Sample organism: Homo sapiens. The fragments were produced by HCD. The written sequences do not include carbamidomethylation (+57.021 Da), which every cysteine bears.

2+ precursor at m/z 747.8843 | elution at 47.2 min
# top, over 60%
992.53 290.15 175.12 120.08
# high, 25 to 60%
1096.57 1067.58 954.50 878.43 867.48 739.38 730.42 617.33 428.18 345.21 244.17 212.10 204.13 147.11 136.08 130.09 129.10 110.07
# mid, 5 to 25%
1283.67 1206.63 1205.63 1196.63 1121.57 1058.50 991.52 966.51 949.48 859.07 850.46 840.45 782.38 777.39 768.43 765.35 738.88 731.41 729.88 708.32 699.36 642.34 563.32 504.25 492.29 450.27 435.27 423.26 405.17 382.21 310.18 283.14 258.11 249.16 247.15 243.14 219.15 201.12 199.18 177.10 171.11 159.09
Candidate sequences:
1. PNSELSHLIVDDR (near certain)
Precursor error: +4.4 ppm | Explained intensity: 43% | Bonds covered: 12 of 12 | Protein: Carbohydrate sulfotransferase 12 (CHST12, Q9NRB3) | Order not fixed by the main ion series: none
Peak annotations: 110.07 -> Imm-H, 175.12 -> y1, 201.12 -> internal LS, 212.10 -> b2, 243.14 -> internal EL, 290.15 -> y2, 405.17 -> y3, 428.18 -> b4, 504.25 -> y4, 617.33 -> y5, 642.34 -> y11++, 699.36 -> y12++, 730.42 -> y6, 738.88 -> precursor-H2O++, 739.38 -> precursor-NH3++, 765.35 -> b7, 867.48 -> y7, 878.43 -> b8, 954.50 -> y8, 991.52 -> b9, 1067.58 -> y9, 1196.63 -> y10, 1205.63 -> b11, 1206.63 -> b11 M+1, 1283.67 -> y11